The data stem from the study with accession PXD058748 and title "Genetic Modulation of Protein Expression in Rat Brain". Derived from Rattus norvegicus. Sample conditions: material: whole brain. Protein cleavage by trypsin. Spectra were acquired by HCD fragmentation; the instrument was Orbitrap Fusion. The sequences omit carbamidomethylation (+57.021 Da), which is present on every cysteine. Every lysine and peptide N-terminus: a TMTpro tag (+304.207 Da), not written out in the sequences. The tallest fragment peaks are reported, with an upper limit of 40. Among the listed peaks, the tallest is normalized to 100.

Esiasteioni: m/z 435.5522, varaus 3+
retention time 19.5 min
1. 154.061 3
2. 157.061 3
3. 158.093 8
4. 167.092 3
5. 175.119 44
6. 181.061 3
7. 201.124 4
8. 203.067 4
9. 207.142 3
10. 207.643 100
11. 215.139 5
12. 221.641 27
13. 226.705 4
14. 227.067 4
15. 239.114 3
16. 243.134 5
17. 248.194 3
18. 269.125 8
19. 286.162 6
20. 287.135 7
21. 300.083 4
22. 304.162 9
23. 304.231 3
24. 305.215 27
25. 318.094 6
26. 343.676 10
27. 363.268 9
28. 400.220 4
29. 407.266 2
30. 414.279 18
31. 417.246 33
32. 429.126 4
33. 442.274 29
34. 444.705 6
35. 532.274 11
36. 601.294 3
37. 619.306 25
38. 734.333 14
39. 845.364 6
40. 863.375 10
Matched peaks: 175.119 y1, 304.162 y2, 417.246 y3, 532.274 y4, 619.306 y5, 734.333 y6, 863.375 y7, 442.274 b1, 221.641 b1²⁺, 286.162 b2²⁺, 343.676 b3²⁺, 444.705 b5²⁺, 158.093 y1-NH3, 287.135 y2-NH3, 400.220 y3-NH3, 601.294 y5-H2O, 845.364 y7-H2O, 414.279 a1, 203.067 internal DS, 215.139 internal LE-CO, 243.134 internal LE, 300.083 internal DSD-H2O, 318.094 internal DSD, 305.215 whole tag
Peptide call: HEDSDLER - 0.99
Formula: C47[13C]7H86N14[15N]2O21 | Calculated monoisotopic mass: 1303.6329 Da | Error: +1.4 ppm | Backbone bonds with an ion: 7 of 7 | Protein match: Sorting nexin-24 (Snx24, Q5U2S5) | Position in protein: 10-17 | Protein's organism: Rattus norvegicus | Measured neutral mass: 1303.635 Da